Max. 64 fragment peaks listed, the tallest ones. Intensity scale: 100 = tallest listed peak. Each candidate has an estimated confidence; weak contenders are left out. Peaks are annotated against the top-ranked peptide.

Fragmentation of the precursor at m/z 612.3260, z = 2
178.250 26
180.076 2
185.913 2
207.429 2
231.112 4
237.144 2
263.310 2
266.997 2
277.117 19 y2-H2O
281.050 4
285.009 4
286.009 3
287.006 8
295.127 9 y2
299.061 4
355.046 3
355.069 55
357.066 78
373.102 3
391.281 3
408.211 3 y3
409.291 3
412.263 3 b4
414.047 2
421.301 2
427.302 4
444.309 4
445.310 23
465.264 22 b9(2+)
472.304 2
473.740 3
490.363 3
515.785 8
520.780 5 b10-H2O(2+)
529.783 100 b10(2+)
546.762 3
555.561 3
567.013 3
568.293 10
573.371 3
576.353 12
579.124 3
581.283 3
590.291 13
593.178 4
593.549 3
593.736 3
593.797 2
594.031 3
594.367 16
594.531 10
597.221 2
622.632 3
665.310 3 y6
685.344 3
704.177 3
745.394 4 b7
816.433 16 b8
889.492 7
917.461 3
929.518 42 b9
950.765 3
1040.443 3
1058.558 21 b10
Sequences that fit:
1) RLAAFADALEF | 99%
PTMs: none
Error: +2.3 ppm
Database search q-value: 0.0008
Source protein: Polynucleotide 5'-hydroxyl-kinase NOL9 (NOL9, Q5SY16)
Organism: Homo sapiens
Observed mass: 1222.637 Da
Order taken from the database: R1-A4, A6-D7

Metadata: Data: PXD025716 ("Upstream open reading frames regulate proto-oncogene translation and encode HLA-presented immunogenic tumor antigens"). The biological material was derived from Homo sapiens. The sample: material: CD34-enriched hematopoietic progenitor cells from mobilized blood; clinical group: benign (no hematological malignancy); extract: HLA class I peptides (W6/32 immunoaffinity); method: nano-LC-MS/MS, Orbitrap Fusion Lumos, CID, positive. The peptides went into the measurement without being digested by a protease. Fragmentation method: CID.